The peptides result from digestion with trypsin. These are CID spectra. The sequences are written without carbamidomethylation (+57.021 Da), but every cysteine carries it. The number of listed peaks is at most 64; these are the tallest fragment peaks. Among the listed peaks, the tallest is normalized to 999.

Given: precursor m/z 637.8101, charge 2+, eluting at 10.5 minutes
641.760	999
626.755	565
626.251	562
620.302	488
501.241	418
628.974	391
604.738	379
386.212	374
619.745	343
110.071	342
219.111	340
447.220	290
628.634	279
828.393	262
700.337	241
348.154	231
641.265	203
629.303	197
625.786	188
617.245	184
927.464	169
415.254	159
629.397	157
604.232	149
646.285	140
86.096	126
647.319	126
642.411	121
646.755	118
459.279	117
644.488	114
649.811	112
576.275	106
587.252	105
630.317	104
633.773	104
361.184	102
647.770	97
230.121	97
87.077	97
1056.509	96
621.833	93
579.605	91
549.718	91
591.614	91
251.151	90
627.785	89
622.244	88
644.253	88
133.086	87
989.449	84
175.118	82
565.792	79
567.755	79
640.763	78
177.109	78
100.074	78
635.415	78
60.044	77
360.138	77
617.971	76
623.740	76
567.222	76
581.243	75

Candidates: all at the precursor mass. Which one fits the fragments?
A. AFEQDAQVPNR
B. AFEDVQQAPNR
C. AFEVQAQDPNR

Answer: C

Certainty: 99%
What each peak is: y4 (501.241), y3 (386.212), b2 (219.111), b4 (447.220), y7 (828.393), y6 (700.337), b3 (348.154), y5 (629.303), y8 (927.464), y9 (1056.509), y1 (175.118)